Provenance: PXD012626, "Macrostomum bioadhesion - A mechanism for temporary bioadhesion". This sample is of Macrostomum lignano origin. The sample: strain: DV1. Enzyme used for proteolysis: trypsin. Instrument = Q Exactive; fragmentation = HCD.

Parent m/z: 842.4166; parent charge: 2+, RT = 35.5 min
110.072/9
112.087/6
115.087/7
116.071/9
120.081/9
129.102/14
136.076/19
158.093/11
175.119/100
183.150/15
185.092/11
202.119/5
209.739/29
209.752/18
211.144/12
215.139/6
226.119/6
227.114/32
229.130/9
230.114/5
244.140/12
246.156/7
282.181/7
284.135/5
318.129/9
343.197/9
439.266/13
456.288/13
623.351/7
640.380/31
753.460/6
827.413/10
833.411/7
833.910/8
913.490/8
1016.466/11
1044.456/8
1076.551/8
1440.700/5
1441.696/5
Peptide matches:
- SRGSGYYC[+57.0215]LPSPLAR (prob. 99%)
Bond coverage: 8 of 14
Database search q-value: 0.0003
Annotated peaks: imm. R-17 = 112.09, imm. Y = 136.08, y(1)-17 = 158.09, y(1) = 175.12, int(LP-28) = 183.15, int(PS) = 185.09, int(LP) = 211.14, b(2)-17 = 227.11, y(2)-17 = 229.13, b(2) = 244.14, y(2) = 246.16, int(PLA) = 282.18, b(3)-17 = 284.14, y(4)-17 = 439.27, y(4) = 456.29, y(6)-17 = 623.35, y(6) = 640.38, y(7) = 753.46, p-18(2+) = 833.41, p-17(2+) = 833.91, y(8) = 913.49, a(9) = 1016.47, b(9) = 1044.46, y(9) = 1076.55, y(13) = 1440.70, y(13) iso1 = 1441.70